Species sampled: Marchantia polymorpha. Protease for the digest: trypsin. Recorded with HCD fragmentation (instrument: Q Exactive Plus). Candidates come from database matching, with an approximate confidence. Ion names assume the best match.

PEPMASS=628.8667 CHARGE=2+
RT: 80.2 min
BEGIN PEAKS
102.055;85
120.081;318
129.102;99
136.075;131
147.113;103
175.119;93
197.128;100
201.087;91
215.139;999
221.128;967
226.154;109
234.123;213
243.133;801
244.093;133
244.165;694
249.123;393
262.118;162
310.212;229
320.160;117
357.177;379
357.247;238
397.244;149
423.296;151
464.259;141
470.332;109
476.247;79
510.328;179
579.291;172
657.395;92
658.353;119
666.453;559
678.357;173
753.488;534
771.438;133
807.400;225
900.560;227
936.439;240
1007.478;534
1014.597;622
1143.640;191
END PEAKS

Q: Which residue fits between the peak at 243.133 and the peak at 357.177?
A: The interval measures 114.044 and matches asparagine (N), residue mass 114.043.

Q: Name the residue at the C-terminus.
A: Lysine, written K.

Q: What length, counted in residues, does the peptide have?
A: Peptide length = 11 residues.

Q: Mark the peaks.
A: 147.113: y1; 244.165: y2; 357.247: y3; 470.332: y4; 666.453: y6; 753.488: y7; 900.560: y8; 1014.597: y9; 1143.640: y10; 243.133: b2; 357.177: b3; 129.102: y1-H2O; 226.154: y2-H2O; 215.139: a2; 197.128: int. PV; 234.123: int. NF-CO; 244.093: int. EN; 262.118: int. NF; 310.212: int. PVL; 397.244: int. SPVL; 423.296: int. PVLL; 102.055: imm. E; 120.081: imm. F

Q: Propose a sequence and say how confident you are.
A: IENFSPVLLPK
Confidence: near certain
Also possible: none in contention